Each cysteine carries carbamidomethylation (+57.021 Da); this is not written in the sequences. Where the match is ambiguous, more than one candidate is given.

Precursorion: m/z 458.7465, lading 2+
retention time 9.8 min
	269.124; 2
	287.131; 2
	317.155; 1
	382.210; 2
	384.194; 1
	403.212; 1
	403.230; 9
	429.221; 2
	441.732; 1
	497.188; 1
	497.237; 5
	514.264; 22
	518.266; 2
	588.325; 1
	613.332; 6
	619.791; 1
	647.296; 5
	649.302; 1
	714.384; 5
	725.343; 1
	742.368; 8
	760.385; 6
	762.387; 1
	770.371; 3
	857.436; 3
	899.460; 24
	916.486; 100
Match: RIEDVER - 0.99
Cleavages seen: 5 of 6
Source protein: CBS domain protein (BruAb1_1258, Q57CN8)
Location: 125-131
Measured neutral mass: 915.478 Da
Order taken from the database: E3-D4
Labelled peaks: precursor 916.486, b4 514.264, y3 403.230, b6 742.368, b5 613.332, y6 760.385, y5 647.296, b4-NH3 497.237, a6 714.384, b3-NH3 382.210, b6-NH3 725.343

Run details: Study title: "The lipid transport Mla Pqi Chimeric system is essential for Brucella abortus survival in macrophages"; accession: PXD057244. The sample analysed here came from Brucella abortus. Sample conditions: material: cell lysate; extract: Strep-tag affinity pull-down of MpcA (MagStrep XT beads). Digestion: trypsin. These spectra were measured on timsTOF Pro.